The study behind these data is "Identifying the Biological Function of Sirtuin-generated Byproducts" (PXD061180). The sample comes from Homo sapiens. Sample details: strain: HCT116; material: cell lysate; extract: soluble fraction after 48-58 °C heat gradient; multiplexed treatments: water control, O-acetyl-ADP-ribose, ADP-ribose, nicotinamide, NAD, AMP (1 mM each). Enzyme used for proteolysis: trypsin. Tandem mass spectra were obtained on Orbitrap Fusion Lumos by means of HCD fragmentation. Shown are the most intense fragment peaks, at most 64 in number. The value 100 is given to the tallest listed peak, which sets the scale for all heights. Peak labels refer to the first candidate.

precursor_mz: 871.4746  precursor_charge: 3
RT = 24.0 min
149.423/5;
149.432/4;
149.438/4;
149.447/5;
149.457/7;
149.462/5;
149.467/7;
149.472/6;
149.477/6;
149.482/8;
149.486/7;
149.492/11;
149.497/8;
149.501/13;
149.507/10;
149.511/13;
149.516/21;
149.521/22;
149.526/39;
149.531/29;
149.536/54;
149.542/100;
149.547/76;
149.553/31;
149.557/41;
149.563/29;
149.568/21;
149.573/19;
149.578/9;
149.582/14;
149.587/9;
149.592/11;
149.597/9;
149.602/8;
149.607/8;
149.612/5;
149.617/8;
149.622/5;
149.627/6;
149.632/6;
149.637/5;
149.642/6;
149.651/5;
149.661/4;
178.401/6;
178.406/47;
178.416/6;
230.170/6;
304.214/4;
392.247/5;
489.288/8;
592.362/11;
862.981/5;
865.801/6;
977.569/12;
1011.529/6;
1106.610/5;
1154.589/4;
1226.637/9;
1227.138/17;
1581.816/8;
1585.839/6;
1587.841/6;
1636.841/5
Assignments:
  977.569 y6
  592.362 b3
  489.288 y6++
  865.801 precursor-NH3+++
  1106.610 y7
  392.247 b1
  304.214 y2++
What it could be:
#1 [+304.2071]-SLSPSLESSSQVEPGTDRK[+304.2071] | 0.45